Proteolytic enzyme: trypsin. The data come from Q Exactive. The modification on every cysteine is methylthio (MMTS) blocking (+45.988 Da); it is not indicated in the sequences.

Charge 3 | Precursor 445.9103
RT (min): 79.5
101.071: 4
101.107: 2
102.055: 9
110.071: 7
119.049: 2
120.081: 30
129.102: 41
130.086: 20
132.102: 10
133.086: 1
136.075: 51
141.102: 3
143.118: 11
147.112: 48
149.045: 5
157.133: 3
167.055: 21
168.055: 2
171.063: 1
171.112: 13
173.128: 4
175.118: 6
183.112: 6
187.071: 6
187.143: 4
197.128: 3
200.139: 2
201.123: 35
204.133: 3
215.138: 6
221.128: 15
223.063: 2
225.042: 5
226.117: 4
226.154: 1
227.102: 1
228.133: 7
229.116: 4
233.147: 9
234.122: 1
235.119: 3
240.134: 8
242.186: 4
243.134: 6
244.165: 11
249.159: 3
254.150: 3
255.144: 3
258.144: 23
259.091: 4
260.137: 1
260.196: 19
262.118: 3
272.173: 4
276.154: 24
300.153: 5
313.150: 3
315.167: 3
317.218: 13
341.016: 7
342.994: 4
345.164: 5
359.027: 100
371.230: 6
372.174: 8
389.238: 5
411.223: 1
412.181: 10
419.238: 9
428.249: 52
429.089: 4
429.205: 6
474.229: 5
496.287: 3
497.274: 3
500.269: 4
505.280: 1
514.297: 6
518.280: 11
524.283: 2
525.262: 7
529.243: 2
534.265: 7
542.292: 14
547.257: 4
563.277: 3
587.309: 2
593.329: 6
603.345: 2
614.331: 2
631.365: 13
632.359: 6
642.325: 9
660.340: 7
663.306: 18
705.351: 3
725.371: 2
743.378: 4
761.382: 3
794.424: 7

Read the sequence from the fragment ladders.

The precursor ion (m/z 445.9103, charge 3+) has a neutral mass of 1334.709 Da.

y series | from C-terminus | start H2O + H+ (19.018):
y1 147.112: +128.094 = K
y2 260.196: +113.084 = L/I
y3 389.238: +129.042 = E
y4 518.280: +129.042 = E
y5 631.365: +113.085 = L/I
y6 794.424: +163.059 = Y
Remainder from the last y ion to MH+: 541.29 = a gap that this step does not resolve

b series, reading in from the N-terminus, initial value a proton (1.007):
b2 200.139: +199.132 = possibly A + K (order not shown)
b3 315.167: +115.028 = D
b4 429.205: +114.038 = N
b5 542.292: +113.087 = L/I
b6 705.351: +163.059 = Y

Combined: {199.132}DNLYLEELK. These steps give only the mass of each gap. Any L could be I.

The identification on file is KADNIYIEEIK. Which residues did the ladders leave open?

KA weighs 199.132, for the gap of 199.132.
The peptide's calculated mass is 1334.708 Da.

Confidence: near certain, 99%
Fragment matches: 147.112 y(1) | 260.196 y(2) | 389.238 y(3) | 518.280 y(4) | 631.365 y(5) | 794.424 y(6) | 200.139 b(2) | 315.167 b(3) | 429.205 b(4) | 542.292 b(5) | 705.351 b(6) | 129.102 y(1)-H2O | 130.086 y(1)-NH3 | 242.186 y(2)-H2O | 371.230 y(3)-H2O | 500.269 y(4)-H2O | 183.112 b(2)-NH3 | 412.181 b(4)-NH3 | 524.283 b(5)-H2O | 525.262 b(5)-NH3 | 101.107 a(1) | 514.297 a(5) | 372.174 int IEE | 102.055 immonium E | 136.075 immonium Y